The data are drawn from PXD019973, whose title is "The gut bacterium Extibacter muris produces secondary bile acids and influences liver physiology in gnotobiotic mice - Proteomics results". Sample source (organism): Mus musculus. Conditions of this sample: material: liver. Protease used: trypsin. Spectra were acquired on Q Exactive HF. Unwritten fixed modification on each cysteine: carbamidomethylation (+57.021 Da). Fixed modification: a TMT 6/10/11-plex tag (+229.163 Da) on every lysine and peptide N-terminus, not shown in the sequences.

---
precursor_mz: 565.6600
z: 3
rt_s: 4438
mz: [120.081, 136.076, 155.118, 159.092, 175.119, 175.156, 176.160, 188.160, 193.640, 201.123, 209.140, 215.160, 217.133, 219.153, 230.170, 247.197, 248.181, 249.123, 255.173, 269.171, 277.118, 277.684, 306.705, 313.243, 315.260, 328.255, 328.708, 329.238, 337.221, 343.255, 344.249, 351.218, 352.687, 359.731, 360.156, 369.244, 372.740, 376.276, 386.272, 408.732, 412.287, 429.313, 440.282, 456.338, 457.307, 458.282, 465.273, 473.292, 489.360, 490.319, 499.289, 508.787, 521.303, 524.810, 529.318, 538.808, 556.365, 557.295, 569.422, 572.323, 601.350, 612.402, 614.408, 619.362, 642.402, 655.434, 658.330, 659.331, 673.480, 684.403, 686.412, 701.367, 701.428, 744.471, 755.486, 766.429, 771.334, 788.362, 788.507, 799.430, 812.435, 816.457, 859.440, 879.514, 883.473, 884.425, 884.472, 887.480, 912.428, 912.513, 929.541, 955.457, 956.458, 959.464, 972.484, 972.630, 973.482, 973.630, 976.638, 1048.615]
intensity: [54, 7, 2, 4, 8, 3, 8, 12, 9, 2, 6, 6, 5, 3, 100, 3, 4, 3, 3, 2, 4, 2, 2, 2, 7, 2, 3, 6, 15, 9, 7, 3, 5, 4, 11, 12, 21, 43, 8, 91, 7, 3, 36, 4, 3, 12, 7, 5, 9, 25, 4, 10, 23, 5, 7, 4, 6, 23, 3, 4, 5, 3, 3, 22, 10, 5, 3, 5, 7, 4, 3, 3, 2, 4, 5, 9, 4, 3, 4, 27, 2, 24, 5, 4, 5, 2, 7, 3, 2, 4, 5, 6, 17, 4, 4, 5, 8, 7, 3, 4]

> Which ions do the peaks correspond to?
y1 +K 376.276; y2 +N 490.319; y3 +E 619.362; y4 +F 766.429; y5 +L 879.514; b1 +R 386.272; b1(2+) 193.640; b2 +A 457.307; b3(2+) +P 277.684; b4 +F 701.428; b4(2+) 351.218; b5 +D 816.457; b5(2+) 408.732; b6 +L 929.541; b6(2+) 465.273; b7(2+) +F 538.808; y2-NH3 473.292; y3-H2O 601.350; b2-NH3 440.282; b3-NH3(2+) 269.171; b4-NH3 684.403; b5-NH3 799.430; b6-NH3 912.513; a2 429.313; FE-CO internal 249.123; FE internal 277.118; PFD internal 360.156; immonium F 120.081; intact tag 230.170

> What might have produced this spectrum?
RAPFDLFENK
Reliability: 99%

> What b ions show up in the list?
b1, b2, b3, b4, b5, b6 and b7.